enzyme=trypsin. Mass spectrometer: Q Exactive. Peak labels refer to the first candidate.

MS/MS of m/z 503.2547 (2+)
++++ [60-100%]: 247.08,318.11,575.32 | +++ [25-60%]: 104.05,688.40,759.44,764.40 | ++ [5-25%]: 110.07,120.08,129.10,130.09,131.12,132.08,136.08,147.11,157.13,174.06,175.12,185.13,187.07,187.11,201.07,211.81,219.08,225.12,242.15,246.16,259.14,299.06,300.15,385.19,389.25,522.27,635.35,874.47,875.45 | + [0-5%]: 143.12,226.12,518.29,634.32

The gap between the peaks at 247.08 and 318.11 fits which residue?
Difference 71.03, in line with alanine (A) (residue mass 71.04).

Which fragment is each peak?
y1+ +R	175.12
y3+ +LT	389.25
y4+ +E	518.29
y5+ +G	575.32
y6+ +I	688.40
y7+ +A	759.44
y8+ +D	874.47
b2+ +MD	247.08
b3+ +A	318.11
y2-NH3+	259.14
a2+	219.08
int AI-CO	157.13
int AI	185.13
int DA	187.07
int AIG	242.15
int DAI	300.15
M immonium	104.05

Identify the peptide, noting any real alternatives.
MDAIGELTR
Match probability: 0.99

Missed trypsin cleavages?
Missed cleavages: none.

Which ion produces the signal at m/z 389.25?
Identity of m/z 389.25: y3+ - the last 3 residues (LTR), charge 1+.

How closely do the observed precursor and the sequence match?
Compared with the calculated m/z (503.2553), the error amounts to -1.2 ppm.